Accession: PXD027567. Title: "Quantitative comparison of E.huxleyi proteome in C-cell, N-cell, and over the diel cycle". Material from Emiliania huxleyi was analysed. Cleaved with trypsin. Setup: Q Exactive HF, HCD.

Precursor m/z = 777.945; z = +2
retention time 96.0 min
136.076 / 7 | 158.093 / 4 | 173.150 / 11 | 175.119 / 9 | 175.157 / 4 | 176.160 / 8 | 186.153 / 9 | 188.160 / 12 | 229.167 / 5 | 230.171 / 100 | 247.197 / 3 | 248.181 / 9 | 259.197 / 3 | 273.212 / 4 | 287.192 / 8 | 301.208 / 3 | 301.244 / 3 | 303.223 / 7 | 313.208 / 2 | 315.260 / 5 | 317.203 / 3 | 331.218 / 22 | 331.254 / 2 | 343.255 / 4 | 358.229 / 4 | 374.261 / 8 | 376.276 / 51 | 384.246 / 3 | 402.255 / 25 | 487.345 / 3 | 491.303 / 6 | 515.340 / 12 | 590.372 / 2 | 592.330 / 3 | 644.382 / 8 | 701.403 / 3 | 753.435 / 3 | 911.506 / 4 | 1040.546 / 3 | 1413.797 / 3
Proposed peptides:
1. (tmt)-TAIEGTYVDK(tmt): very strong
Modified residues: a TMT 6/10/11-plex tag on the N-terminus and a TMT 6/10/11-plex tag on K10 | Formula: C64[13C]8H117N13[15N]2O22 | Observed mass: 1553.875 Da | Residues the ladder does not order: none
Fragment ions: imm(Y) 136.076, cleaved tag 230.171, a1+ 303.223, b1+ 331.218, a2+ 374.261, y1+ 376.276, b2-H2O+ 384.246, b2+ 402.255, a3+ 487.345, y2+ 491.303, b3+ 515.340, y3+ 590.372, b4+ 644.382, b5+ 701.403, y4+ 753.435, y6+ 911.506, y7+ 1040.546